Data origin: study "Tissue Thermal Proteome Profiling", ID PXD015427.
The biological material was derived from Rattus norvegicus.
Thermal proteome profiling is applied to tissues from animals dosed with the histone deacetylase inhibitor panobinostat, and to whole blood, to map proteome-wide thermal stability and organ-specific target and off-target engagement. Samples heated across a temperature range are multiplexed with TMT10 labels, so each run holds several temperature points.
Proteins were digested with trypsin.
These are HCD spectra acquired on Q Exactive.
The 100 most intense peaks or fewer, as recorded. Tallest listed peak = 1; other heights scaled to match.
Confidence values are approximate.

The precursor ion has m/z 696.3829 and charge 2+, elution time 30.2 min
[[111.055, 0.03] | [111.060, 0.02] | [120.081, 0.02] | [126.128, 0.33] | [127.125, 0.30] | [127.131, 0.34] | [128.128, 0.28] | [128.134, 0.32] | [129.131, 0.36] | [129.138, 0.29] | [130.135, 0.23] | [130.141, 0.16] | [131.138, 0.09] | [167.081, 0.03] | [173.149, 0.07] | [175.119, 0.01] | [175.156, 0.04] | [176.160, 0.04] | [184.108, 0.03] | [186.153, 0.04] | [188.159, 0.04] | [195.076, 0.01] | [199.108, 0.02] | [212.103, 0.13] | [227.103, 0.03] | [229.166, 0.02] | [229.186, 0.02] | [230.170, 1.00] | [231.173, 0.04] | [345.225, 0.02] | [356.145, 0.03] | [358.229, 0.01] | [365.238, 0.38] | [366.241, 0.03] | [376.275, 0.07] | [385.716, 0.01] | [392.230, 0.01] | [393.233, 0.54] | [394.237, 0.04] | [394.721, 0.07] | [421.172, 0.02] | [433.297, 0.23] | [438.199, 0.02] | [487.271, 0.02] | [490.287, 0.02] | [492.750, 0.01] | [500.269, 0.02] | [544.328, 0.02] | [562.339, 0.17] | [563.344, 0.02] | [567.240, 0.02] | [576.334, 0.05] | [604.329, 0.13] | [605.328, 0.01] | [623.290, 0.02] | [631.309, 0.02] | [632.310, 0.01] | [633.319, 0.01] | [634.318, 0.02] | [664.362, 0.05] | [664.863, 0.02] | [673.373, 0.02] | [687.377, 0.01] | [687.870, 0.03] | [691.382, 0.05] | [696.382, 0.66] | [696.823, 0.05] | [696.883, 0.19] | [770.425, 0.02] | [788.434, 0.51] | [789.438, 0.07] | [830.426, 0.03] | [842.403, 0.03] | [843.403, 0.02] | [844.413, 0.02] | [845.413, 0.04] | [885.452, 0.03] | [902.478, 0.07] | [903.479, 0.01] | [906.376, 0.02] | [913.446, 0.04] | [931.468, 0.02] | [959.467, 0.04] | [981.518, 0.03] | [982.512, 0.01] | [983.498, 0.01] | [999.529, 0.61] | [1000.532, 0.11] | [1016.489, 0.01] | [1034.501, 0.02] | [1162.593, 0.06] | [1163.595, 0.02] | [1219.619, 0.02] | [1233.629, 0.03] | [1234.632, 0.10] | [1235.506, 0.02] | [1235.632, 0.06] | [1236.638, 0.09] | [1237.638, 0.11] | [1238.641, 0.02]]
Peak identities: 376.275 y1, 433.297 y2, 562.339 y3, 691.382 y4, 788.434 y5, 394.721 y5++, 902.478 y6, 999.529 y7, 500.269 y7++, 393.233 b1, 490.287 b2, 604.329 b3, 830.426 b5, 959.467 b6, 1016.489 b7, 544.328 y3-H2O, 673.373 y4-H2O, 770.425 y5-H2O, 385.716 y5-H2O++, 885.452 y6-NH3, 981.518 y7-H2O, 365.238 a1, 576.334 a3, 931.468 a6, 687.377 p-H2O++, 687.870 p-NH3++, 696.382 p++, 184.108 internal PN-CO, 199.108 internal PE-CO, 212.103 internal PN, 227.103 internal PE, 356.145 internal PEE, 438.199 internal PNPE, 567.240 internal PNPEE, 230.170 cleaved tag, 126.128 tag reporter, 127.125 tag reporter, 127.131 tag reporter, 128.128 tag reporter, 128.134 tag reporter, 129.131 tag reporter, 129.138 tag reporter, 130.135 tag reporter, 130.141 tag reporter, 131.138 tag reporter, 231.173 cleaved tag isotope, 366.241 a1 isotope, 394.237 b1 isotope, 563.344 y3 isotope, 605.328 b3 isotope, 696.883 p++ isotope, 789.438 y5 isotope, 903.479 y6 isotope, 1000.532 y7 isotope
Top candidate: [+229.1629]-YPNPEEGK[+229.1629]
Confidence: 0.99
Mods: a TMT 6/10/11-plex tag on the N-terminus and a TMT 6/10/11-plex tag on K8 | Formula: C57[13C]8H100N12[15N]2O19 | Precursor mass error: +1.0 ppm | Matched intensity: 85% | Backbone bonds with an ion: 7 of 7 | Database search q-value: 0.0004 | Organism: Rattus norvegicus